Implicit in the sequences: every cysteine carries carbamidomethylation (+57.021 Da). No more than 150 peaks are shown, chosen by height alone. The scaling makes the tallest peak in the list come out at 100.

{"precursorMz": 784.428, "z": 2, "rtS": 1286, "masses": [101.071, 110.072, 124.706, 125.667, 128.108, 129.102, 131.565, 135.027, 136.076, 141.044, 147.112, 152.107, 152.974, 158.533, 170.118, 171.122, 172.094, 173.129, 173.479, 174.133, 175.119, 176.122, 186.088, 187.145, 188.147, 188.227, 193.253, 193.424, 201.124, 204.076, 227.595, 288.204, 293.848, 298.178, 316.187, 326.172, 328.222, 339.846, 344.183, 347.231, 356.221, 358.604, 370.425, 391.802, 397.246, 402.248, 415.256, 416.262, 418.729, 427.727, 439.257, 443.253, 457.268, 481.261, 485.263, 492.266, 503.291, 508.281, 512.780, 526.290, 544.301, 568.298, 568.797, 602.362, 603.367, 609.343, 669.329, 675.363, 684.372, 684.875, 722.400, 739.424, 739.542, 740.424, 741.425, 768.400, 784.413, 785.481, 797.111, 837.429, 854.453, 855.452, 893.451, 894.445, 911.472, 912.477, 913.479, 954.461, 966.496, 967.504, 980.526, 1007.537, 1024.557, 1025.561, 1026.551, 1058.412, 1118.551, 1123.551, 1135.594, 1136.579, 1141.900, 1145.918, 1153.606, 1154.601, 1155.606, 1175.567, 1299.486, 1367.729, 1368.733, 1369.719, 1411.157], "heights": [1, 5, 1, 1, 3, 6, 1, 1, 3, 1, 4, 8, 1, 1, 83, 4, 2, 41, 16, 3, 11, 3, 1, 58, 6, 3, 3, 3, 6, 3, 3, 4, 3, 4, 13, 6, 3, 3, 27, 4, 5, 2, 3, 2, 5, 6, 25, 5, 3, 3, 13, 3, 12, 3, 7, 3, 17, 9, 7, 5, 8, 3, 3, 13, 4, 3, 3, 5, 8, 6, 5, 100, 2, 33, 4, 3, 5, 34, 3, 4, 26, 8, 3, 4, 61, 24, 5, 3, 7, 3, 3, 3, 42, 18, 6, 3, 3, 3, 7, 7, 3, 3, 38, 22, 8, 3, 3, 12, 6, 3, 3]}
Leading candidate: SIK(+86.04)ELGDHVTNLR [strong, 90%]
Modified residues: hydroxyisobutyrylation on K3
Calculated mass: 1566.8366 Da
Cleavages seen: 11 of 12
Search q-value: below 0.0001
Measured neutral mass: 1566.841 Da
Stretches of unproven order: S1-I2
Peaks accounted for:
y1 175.119
y2 288.204
y3 402.248
y4 503.291
y5 602.362
y6 739.424
y7 854.453
y7^2+ 427.727
y8 911.472
y9 1024.557
y9^2+ 512.780
y10 1153.606
y11 1367.729
y11^2+ 684.372
b2 201.124
b3 415.256
b4 544.301
b8 966.496
y6-NH3 722.400
y7-NH3 837.429
y7-H2O^2+ 418.729
y8-H2O 893.451
y8-NH3 894.445
y9-NH3 1007.537
y10-H2O 1135.594
y10-NH3 1136.579
y10-H2O^2+ 568.298
y11-H2O^2+ 675.363
b3-H2O 397.246
b4-H2O 526.290
a2 173.129
int. K(+86.04)E-CO 316.187
int. K(+86.04)E-H2O 326.172
int. IK(+86.04) 328.222
int. K(+86.04)E 344.183
int. IK(+86.04)E-H2O 439.257
int. IK(+86.04)E 457.268
imm H 110.072
a2 isotope 174.133
y1 isotope 176.122
b3 isotope 416.262
y10-H2O^2+ isotope 568.797
y5 isotope 603.367
y11^2+ isotope 684.875
y6 isotope 740.424
y6 2nd isotope 741.425
y7 isotope 855.452
y8 isotope 912.477
y8 2nd isotope 913.479
b8 isotope 967.504
y9 isotope 1025.561
y10 isotope 1154.601
y10 2nd isotope 1155.606
y11 isotope 1368.733

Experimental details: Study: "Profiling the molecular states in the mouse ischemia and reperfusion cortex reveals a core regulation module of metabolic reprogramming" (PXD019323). Taxonomy: Mus musculus. Proteolytic enzyme: trypsin. MS2 spectra: HCD, acquired on Q Exactive Plus.